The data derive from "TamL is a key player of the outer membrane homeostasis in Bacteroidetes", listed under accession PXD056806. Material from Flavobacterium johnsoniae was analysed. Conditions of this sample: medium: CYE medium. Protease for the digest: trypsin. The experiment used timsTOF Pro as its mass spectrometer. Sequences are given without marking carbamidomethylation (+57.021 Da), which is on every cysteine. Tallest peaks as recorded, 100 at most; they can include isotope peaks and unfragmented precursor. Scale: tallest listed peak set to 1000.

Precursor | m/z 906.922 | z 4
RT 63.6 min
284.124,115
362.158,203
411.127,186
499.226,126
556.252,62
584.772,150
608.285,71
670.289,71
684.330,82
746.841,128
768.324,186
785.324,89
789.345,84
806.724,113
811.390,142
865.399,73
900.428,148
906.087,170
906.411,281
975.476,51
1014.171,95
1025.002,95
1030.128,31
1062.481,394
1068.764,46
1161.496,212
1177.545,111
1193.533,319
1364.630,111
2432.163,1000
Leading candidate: KTNYTAGYYMPAESTDFNAVEQHGFANIDNKK [0.60]
Precursor neutral mass: 3623.659 Da
Fragment assignments: 789.345 -> b14^2+, 811.390 -> y22^3+, 1062.481 -> b9, 1177.545 -> b21^2+, 1193.533 -> b10, 2432.163 -> y22